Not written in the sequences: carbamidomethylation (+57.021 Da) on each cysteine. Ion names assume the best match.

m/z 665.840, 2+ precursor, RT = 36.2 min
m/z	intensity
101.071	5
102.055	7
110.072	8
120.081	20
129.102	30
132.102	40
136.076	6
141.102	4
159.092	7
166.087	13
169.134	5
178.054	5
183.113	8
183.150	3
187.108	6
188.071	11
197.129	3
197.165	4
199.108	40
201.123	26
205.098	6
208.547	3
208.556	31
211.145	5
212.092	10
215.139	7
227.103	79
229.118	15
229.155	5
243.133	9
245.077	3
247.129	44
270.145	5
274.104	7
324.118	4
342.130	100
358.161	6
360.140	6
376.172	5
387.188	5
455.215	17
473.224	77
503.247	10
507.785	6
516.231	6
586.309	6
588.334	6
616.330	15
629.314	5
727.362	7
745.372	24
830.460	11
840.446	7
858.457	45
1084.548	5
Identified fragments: y1 +L = 132.102, y2 +D = 247.129, y3 +E = 376.172, y4 +P = 473.224, y5 +L = 586.309, b5 = 503.247, b6 +I = 616.330, b7 +E = 745.372, b8 +L = 858.457, b10 +PE = 1084.548, y2-18 = 229.118, y3-18 = 358.161, y4-18 = 455.215, b7-18 = 727.362, b8-18 = 840.446, a6 = 588.334, a8 = 830.460, int(SGE) = 274.104, int(PED-18) = 324.118, int(PED) = 342.130, int(SGEI) = 387.188, imm(E) = 102.055
Possible identities:
1. KTSGEIELPEDL [0.99]
Elemental formula: C57H95N13O23
Theoretical neutral mass: 1329.6664 Da
Share of listed intensity explained: 54%
Backbone bonds with an ion: 7 of 11
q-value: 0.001
Observed mass: 1329.665 Da

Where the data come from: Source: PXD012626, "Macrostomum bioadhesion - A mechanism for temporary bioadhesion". Source organism: Macrostomum lignano. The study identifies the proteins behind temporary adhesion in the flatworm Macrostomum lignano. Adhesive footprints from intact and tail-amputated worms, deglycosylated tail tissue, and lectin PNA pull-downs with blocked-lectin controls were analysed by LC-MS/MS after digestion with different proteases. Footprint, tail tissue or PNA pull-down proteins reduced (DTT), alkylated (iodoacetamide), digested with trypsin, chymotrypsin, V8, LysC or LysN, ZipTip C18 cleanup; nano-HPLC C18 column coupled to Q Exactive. The sample: strain: DV1; material: adhesive footprints. The sample was digested using chymotrypsin. Acquisition details: instrument Q Exactive, fragmentation HCD.